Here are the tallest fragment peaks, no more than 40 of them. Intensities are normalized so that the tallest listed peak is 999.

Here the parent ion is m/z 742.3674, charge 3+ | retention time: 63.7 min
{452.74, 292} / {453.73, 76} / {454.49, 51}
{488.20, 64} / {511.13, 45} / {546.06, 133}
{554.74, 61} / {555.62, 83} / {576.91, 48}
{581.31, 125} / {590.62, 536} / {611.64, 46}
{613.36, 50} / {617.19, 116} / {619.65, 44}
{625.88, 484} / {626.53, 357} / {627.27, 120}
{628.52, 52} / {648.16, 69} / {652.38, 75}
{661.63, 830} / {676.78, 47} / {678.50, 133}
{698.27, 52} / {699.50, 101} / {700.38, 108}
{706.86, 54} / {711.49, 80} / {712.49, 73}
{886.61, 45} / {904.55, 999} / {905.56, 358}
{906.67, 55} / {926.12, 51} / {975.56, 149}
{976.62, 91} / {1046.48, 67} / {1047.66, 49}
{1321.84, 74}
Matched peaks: 904.55 -> y(8), 452.74 -> y(8)^2+, 975.56 -> y(9) +A, 1046.48 -> y(10) +A, 699.50 -> y(20)^3+, 712.49 -> b(6), 554.74 -> b(10)^2+, 590.62 -> b(11)^2+ +A, 625.88 -> b(12)^2+ +A, 1321.84 -> b(13) +A, 661.63 -> b(13)^2+, 886.61 -> y(8)-18, 546.06 -> b(10)-18^2+, 581.31 -> b(11)-18^2+, 617.19 -> b(12)-18^2+, 652.38 -> b(13)-18^2+, 905.56 -> y(8) isotope, 976.62 -> y(9) isotope, 1047.66 -> y(10) isotope
Plausible peptides:
1) EEPKVEPEVAAAAPAEETTTR: 90%
Molecular formula: C94H153N25O37
Calculated monoisotopic mass: 2224.0859 Da
Precursor neutral mass: 2224.080 Da
Residues whose order the peaks leave open: E2-E6, P7-A10, P14-R21

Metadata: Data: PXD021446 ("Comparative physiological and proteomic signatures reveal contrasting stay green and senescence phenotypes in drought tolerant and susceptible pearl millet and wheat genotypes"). Species in the dataset: Triticum aestivum and [Pennisetum] glaucum subsp. monodii. Protease: trypsin. MS/MS on LTQ Orbitrap Elite, fragmentation by CID. Fragments were measured at unit resolution, so match them within 0.5 m/z.